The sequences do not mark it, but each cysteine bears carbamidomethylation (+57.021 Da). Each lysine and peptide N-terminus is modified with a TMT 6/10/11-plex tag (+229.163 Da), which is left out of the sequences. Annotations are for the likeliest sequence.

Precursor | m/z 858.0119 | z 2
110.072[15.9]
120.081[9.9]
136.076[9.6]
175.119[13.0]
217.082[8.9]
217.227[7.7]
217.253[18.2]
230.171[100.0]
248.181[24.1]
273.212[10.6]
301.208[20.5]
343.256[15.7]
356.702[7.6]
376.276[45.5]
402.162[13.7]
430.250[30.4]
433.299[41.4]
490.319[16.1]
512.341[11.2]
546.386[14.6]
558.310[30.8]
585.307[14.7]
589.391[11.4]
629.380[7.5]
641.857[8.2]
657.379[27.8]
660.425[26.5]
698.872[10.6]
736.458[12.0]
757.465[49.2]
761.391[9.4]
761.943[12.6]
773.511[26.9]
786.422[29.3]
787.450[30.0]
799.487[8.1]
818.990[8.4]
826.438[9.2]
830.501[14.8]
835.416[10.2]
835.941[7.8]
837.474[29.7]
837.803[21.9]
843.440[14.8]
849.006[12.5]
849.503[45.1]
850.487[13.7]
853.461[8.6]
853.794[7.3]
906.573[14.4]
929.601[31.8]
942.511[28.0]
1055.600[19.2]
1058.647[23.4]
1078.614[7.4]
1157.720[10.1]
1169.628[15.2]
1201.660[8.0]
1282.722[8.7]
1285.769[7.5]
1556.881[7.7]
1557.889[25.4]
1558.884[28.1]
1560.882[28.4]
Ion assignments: y1 +K = 376.276, y2 +G = 433.299, y3 +L = 546.386, y4 +N = 660.425, y5 +I = 773.511, y7 +GV = 929.601, y8 +E = 1058.647, y9 +V = 1157.720, y10 +Q = 1285.769, b1 +A = 301.208, b2 +E = 430.250, b3 +Q = 558.310, b4 +V = 657.379, b5 +E = 786.422, b6 +G = 843.440, b7 +V = 942.511, b8 +I = 1055.600, b10 +NL = 1282.722, a1 = 273.212, a4 = 629.380, precursor-H2O++ = 849.006, precursor-NH3++ = 849.503, whole tag = 230.171
Likeliest peptide: AEQVEGVINLGK
Confidence in the match: 0.99
Formula: C70[13C]8H133N17[15N]2O23
Precursor mass error: +3.6 ppm
Share of listed intensity explained: 50%
Backbone bonds with an ion: 11 of 11
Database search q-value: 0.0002
Protein's organism: Rattus norvegicus
Order not shown by the fragments: none

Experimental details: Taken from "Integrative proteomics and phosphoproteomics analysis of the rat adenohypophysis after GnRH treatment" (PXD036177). Material from Rattus norvegicus was analysed. Sample details: material: adenohypophysis; multiplexed conditions: negative control and GnRH (gonadorelin) treated. The digest was prepared with trypsin. Fragmentation by HCD; spectra measured on Q Exactive HF.